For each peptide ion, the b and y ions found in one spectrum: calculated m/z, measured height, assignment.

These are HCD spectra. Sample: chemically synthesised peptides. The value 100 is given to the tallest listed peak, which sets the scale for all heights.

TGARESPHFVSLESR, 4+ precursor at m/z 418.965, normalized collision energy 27
#1 159.076/7 <b(2)>
#2 175.119/21 <y(1)>
#3 252.642/4 <y(4)²⁺>
#4 262.151/74 <y(2)>
#5 279.472/4 <b(8)³⁺>
#6 328.495/9 <b(9)³⁺>
#7 350.175/5 <b(7)²⁺>
#8 361.517/3 <b(10)³⁺>
#9 390.528/6 <b(11)³⁺>
#10 391.194/93 <y(3)>
#11 418.704/100 <b(8)²⁺>
#12 428.223/3 <b(12)³⁺>
#13 487.756/2 <y(8)²⁺>
#14 492.238/66 <b(9)²⁺>
#15 504.278/17 <y(4)>
#16 505.595/8 <y(13)³⁺>
#17 515.257/3 <b(5)>
#18 524.602/42 <y(14)³⁺>
#19 536.283/2 <y(9)²⁺>
#20 541.773/40 <b(10)²⁺>
#21 585.289/73 <b(11)²⁺>
#22 591.310/49 <y(5)>
#23 602.289/6 <b(6)>
#24 641.831/3 <b(12)²⁺>
#25 690.378/17 <y(6)>
#26 722.371/3 <y(12)²⁺>
#27 836.401/10 <b(8)>

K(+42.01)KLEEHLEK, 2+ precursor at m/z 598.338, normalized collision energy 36
#1 147.113/29 <y(1)>
#2 276.155/28 <y(2)>
#3 299.208/49 <b(2)>
#4 389.239/23 <y(3)>
#5 404.222/64 <b(6)²⁺>
#6 412.292/18 <b(3)>
#7 460.764/15 <b(7)²⁺>
#8 513.285/13 <y(8)²⁺>
#9 525.285/19 <b(8)²⁺>
#10 526.298/32 <y(4)>
#11 541.334/8 <b(4)>
#12 655.341/21 <y(5)>
#13 670.377/14 <b(5)>
#14 784.384/33 <y(6)>
#15 807.436/42 <b(6)>
#16 897.468/100 <y(7)>
#17 920.520/21 <b(7)>
#18 1025.563/27 <y(8)>
#19 1049.563/9 <b(8)>

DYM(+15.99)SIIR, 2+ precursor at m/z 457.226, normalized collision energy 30
#1 175.119/31 <y(1)>
#2 279.098/16 <b(2)>
#3 288.203/20 <y(2)>
#4 318.181/5 <y(5)²⁺>
#5 399.713/5 <y(6)²⁺>
#6 401.287/14 <y(3)>
#7 426.133/11 <b(3)>
#8 488.319/100 <y(4)>
#9 513.165/3 <b(4)>
#10 635.354/75 <y(5)>

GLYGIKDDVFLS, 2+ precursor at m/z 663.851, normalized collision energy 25
#1 106.050/1 <y(1)>
#2 171.113/2 <b(2)>
#3 219.134/29 <y(2)>
#4 334.176/2 <b(3)>
#5 366.202/5 <y(3)>
#6 391.198/3 <b(4)>
#7 481.253/4 <b(9)²⁺>
#8 504.282/5 <b(5)>
#9 554.787/10 <b(10)²⁺>
#10 578.798/1 <y(10)²⁺>
#11 611.329/4 <b(11)²⁺>
#12 823.420/4 <y(7)>
#13 862.430/4 <b(8)>
#14 961.499/45 <b(9)>
#15 993.525/6 <y(9)>
#16 1108.567/100 <b(10)>
#17 1156.589/3 <y(10)>
#18 1221.651/2 <b(11)>

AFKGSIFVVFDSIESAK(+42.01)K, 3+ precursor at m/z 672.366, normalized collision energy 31
#1 147.113/12 <y(1)>
#2 219.113/1 <b(2)>
#3 317.218/35 <y(2)>
#4 347.208/1 <b(3)>
#5 359.211/2 <y(6)²⁺>
#6 376.211/6 <b(7)²⁺>
#7 388.255/18 <y(3)>
#8 404.229/2 <b(4)>
#9 425.745/13 <b(8)²⁺>
#10 475.287/56 <y(4)>
#11 491.261/3 <b(5)>
#12 533.774/1 <y(9)²⁺>
#13 604.330/100 <y(5)>
#14 606.327/3 <b(11)²⁺>
#15 717.414/27 <y(6)>
#16 751.414/67 <b(7)>
#17 804.446/54 <y(7)>
#18 850.482/83 <b(8)>
#19 919.473/70 <y(8)>
#20 949.551/33 <b(9)>
#21 1066.542/65 <y(9)>
#22 1165.610/14 <y(10)>
#23 1211.646/4 <b(11)>
#24 1298.678/3 <b(12)>

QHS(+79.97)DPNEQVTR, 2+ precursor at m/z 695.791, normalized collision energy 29
#1 175.119/9 <y(1)>
#2 266.125/6 <b(2)>
#3 276.167/9 <y(2)>
#4 375.235/10 <y(3)>
#5 503.294/12 <y(4)>
#6 631.762/11 <y(10)²⁺>
#7 632.336/5 <y(5)>
#8 746.379/5 <y(6)>
#9 843.432/100 <y(7)>
#10 958.459/21 <y(8)>
#11 1125.457/18 <y(9)>